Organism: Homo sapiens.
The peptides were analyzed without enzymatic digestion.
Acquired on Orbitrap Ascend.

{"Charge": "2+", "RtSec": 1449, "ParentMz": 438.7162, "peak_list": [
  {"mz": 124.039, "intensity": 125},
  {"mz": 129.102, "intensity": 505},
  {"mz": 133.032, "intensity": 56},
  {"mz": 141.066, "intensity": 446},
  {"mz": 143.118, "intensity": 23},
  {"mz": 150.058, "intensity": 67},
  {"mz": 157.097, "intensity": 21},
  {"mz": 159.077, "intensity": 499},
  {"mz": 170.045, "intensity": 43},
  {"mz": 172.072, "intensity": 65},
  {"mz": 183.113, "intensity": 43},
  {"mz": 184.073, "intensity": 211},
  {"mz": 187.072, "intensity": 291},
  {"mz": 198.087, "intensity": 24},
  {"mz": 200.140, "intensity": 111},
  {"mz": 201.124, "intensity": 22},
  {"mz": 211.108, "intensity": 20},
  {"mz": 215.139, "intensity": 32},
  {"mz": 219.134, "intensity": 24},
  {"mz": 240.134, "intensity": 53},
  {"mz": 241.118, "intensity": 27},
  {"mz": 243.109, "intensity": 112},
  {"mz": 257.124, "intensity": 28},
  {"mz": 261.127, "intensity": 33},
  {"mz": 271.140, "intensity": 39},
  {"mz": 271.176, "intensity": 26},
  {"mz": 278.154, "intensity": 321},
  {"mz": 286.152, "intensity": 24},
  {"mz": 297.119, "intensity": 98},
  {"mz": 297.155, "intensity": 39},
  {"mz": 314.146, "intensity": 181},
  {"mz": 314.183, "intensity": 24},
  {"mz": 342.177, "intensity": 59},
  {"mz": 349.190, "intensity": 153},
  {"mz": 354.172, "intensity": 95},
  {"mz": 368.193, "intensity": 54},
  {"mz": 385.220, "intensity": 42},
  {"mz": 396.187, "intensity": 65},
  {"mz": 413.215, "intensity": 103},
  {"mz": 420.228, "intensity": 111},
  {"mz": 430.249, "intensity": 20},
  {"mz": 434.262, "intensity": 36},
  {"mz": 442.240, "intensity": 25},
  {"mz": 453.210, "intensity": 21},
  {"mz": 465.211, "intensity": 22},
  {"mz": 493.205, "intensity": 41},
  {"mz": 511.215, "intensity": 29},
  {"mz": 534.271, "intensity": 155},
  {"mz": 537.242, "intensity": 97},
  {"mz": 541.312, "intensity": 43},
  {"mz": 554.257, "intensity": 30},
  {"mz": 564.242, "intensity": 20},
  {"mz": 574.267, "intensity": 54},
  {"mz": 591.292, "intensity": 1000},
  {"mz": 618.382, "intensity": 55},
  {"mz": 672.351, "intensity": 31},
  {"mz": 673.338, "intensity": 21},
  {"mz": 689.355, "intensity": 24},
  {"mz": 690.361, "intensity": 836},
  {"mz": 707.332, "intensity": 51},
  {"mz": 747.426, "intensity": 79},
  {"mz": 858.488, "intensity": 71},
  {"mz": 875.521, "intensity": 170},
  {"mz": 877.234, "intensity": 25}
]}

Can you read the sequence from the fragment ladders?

At charge 2+, a precursor m/z of 438.7162 gives a neutral mass of 875.418 Da.

y series, C-terminal residue first, counted from water plus a proton (19.018):
y1 150.058: +131.040 = M
y2 278.154: +128.096 = K
y3 349.190: +71.036 = A
y4 420.228: +71.038 = A
y5 534.271: +114.043 = N
y6 591.292: +57.021 = G
y7 690.361: +99.069 = V
Step from the last y ion to MH+: 186.06 = a gap (could be W, or A + D, or E + G, in either order)

Putting the steps together: [gap 186.06]VGNAAKM. This is not a full sequence.

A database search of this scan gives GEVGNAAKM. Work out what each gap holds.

Gap 186.06 -> GE (186.064)
The whole peptide comes to 875.417 Da, against 875.418 measured.

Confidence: 0.99
Peaks accounted for: 129.102 is internal-VG-CO, 150.058 is y1, 157.097 is internal-VG, 159.077 is a2, 172.072 is internal-GN, 187.072 is b2, 200.140 is internal-AK, 243.109 is internal-GNA, 257.124 is internal-NAA, 261.127 is y2-NH3, 271.140 is internal-VGN, 271.176 is internal-AAK, 278.154 is y2, 314.146 is internal-GNAA, 342.177 is internal-VGNA, 349.190 is y3, 385.220 is internal-NAAK, 420.228 is y4, 511.215 is b6-NH3, 534.271 is y5, 574.267 is y6-NH3, 591.292 is y6, 673.338 is y7-NH3, 690.361 is y7